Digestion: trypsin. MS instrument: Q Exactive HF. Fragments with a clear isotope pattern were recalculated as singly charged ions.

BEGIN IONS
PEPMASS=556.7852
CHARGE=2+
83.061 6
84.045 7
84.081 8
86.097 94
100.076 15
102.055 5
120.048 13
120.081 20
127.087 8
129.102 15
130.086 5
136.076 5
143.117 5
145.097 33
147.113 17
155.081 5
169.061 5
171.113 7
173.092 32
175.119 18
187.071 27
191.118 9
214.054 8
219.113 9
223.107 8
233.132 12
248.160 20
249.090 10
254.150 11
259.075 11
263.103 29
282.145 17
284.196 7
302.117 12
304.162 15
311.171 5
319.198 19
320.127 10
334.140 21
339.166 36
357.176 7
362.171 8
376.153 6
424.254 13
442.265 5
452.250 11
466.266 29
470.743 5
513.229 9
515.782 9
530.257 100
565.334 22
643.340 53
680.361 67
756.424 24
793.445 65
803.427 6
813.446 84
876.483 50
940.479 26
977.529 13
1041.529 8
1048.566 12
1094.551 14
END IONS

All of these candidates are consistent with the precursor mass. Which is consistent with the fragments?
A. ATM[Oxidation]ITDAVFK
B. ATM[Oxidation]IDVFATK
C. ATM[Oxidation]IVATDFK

Chosen: B (ATM[Oxidation]IDVFATK). For the b and y ions, the match counts are 8 for A, 12 for B and 8 for C.

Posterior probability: 99%
Ions assigned:
147.113	y1
248.160	y2
319.198	y3
466.266	y4
565.334	y5
680.361	y6
793.445	y7
940.479	y8
470.743	y8^2
1041.529	y9
173.092	b2
320.127	b3
129.102	y1-H2O
130.086	y1-NH3
876.483	y8-CH4SO
977.529	y9-CH4SO
155.081	b2-H2O
302.117	b3-H2O
145.097	a2
362.171	internal TM[Oxidation]I
376.153	internal M[Oxidation]ID
84.081	Imm-K-NH3
86.097	Imm-L/I
120.081	Imm-F